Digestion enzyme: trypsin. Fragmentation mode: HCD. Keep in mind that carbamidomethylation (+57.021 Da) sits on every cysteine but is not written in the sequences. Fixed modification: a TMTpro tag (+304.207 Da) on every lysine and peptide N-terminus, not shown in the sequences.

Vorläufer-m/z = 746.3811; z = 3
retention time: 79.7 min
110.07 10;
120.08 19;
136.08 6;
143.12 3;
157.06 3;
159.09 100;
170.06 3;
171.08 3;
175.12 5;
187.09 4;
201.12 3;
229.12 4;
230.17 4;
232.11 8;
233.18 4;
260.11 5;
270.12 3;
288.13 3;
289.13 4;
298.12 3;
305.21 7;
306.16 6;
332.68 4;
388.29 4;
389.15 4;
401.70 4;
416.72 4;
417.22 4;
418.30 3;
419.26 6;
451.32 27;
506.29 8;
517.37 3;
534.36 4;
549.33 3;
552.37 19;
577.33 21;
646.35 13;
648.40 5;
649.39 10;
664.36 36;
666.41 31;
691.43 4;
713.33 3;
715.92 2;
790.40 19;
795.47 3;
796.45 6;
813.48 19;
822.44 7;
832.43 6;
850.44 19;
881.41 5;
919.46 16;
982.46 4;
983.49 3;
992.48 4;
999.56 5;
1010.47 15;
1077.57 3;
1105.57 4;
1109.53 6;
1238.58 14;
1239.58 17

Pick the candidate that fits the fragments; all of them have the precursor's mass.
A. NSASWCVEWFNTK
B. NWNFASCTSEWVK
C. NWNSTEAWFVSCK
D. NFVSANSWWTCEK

A - NSASWCVEWFNTK. b and y ions matched: 13 for A, 2 for B, 2 for C and 2 for D.

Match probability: 0.99
Labelled peaks: Imm-F (120.08) | Imm-W (159.09) | internal VE-CO (201.12) | internal VE (229.12) | internal CV-CO (232.11) | internal CV (260.11) | whole tag (305.21) | internal CVE (389.15) | b1 (419.26) | y1 (451.32) | b2 (506.29) | y2-H2O (534.36) | a3 (549.33) | y2 (552.37) | b3 (577.33) | b4-H2O (646.35) | y3-H2O (648.40) | y3-NH3 (649.39) | b4 (664.36) | y3 (666.41) | y4-H2O (795.47) | y4-NH3 (796.45) | y4 (813.48) | a5 (822.44) | b5-H2O (832.43) | b5 (850.44) | y5 (999.56) | b6 (1010.47) | b7 (1109.53) | b8 (1238.58) | b8+i (1239.58)